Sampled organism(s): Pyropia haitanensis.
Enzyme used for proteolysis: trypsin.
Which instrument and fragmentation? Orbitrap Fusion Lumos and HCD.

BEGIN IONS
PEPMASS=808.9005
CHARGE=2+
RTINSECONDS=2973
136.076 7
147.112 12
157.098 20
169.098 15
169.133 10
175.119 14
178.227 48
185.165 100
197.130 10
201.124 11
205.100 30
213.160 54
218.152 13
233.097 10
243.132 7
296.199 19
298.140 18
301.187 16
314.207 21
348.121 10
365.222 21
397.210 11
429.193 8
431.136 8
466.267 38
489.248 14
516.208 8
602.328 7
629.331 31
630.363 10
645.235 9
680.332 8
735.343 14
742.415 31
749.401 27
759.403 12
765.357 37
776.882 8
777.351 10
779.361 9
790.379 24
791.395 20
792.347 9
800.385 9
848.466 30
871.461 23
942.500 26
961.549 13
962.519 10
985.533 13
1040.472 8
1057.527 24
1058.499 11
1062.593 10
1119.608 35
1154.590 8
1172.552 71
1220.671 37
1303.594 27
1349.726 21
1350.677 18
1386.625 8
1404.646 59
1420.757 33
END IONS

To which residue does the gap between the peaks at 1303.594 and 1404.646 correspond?
That is a gap of 101.052, so it matches threonine (T) (residue mass 101.048).

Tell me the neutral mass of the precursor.
Applying (m/z − 1.00728) × 2 yields 1615.786 Da.

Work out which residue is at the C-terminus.
Lysine, i.e. K.

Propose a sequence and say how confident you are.
LVTMDDAELYTFAK (0.99)

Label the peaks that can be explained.
Y immonium at 136.076, y1 at 147.112, a2 at 185.165, y2-NH3 at 201.124, internal TM-CO at 205.100, b2 at 213.160, y2 at 218.152, internal TM at 233.097, b3-H2O at 296.199, b3 at 314.207, internal TMD at 348.121, y3 at 365.222, y4 at 466.267, y5 at 629.331, y6 at 742.415, precursor-NH3++ at 800.385, y7 at 871.461, y8 at 942.500, y9 at 1057.527, y10 at 1172.552, y11 at 1303.594, y12-H2O at 1386.625, y12 at 1404.646

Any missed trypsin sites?
Missed cleavages: none.

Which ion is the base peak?
m/z 185.165 is due to a2, that is, the first 2 residues (LV), charge 1+, minus CO.